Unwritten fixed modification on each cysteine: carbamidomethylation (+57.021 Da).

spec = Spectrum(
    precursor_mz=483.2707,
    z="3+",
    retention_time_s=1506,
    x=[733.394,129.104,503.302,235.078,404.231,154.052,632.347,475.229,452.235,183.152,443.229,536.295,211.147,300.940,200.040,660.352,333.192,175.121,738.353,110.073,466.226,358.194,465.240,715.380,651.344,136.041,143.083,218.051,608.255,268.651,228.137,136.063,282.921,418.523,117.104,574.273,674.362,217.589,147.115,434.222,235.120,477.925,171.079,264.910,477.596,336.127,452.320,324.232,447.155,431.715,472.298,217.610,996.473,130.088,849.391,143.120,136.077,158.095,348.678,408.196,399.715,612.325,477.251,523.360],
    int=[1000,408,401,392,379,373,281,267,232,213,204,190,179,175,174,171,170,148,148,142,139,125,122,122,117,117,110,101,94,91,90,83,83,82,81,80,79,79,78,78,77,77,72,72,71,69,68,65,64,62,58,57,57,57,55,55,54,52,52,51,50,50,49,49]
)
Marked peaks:
129.104	y1-H2O
130.088	y1-NH3
147.115	y1
268.651	y4++
408.196	y3
472.298	y4-CH4SO
477.596	p-NH3+++
523.360	b5
536.295	y4
651.344	b11++
660.352	y11++
996.473	y8
Peptide: KPIIAGNW(+31.99)KM(+15.99)NK
Estimated confidence: possible, 40%
Observed mass: 1446.790 Da

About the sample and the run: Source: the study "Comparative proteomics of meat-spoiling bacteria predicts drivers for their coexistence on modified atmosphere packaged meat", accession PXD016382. The sample: material: bacterial cells; medium: meat simulation medium; time: exponential growth phase. For digestion, trypsin was used. These are HCD spectra acquired on Q Exactive HF-X.